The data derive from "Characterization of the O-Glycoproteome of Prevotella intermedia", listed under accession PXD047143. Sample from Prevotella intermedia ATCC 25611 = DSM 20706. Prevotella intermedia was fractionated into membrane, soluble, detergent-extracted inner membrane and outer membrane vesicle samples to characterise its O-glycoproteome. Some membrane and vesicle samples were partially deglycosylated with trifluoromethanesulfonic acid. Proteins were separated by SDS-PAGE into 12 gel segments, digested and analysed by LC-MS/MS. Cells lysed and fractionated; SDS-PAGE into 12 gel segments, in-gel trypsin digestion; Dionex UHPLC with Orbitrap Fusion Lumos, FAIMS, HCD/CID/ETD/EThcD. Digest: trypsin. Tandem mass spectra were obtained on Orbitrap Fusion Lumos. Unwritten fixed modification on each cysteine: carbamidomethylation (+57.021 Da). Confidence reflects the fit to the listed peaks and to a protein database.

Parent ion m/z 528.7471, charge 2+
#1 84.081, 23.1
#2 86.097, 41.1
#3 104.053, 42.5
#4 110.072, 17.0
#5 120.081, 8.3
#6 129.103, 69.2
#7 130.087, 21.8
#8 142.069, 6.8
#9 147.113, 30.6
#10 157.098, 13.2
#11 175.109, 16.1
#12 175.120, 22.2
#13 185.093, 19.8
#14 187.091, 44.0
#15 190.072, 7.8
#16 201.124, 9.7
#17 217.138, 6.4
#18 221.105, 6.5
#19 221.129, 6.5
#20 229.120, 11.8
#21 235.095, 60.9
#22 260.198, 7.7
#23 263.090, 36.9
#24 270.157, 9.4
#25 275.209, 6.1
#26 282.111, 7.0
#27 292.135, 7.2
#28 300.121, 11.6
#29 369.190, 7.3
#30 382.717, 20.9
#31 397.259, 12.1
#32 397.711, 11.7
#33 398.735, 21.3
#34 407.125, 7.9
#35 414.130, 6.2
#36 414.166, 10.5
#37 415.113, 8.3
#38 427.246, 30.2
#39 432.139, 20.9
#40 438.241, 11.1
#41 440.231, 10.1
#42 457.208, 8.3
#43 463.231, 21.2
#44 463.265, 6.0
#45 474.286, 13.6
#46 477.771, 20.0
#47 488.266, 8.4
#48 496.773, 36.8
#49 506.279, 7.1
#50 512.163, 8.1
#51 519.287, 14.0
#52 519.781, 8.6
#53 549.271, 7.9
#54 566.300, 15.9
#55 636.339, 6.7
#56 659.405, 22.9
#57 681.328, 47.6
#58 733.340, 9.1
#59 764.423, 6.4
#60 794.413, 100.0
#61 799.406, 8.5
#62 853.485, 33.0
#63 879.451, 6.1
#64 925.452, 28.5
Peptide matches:
1) MMIDQM[Dioxidation]KK (confidence 0.90)
Precursor mass error: -1.6 ppm | Intensity explained: 51% | Backbone bonds with an ion: 7 of 7 | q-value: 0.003 | Residues the ladder does not order: none
Peak assignments: 794.413 y6+, 129.103 y1-H2O+, 235.095 a2+, 681.328 y5+, 104.053 imm. M, 86.097 imm. L/I, 263.090 b2+, 147.113 y1+, 925.452 y7+, 84.081 imm. K-NH3, 130.087 y1-NH3+, 463.231 y7++, 566.300 y4+, 229.120 internal-ID, 397.711 y6++, 438.241 y3+, 201.124 internal-ID-CO, 407.125 internal-DQM[Dioxidation], 549.271 y4-NH3+, 292.135 internal-M[Dioxidation]K, 275.209 y2+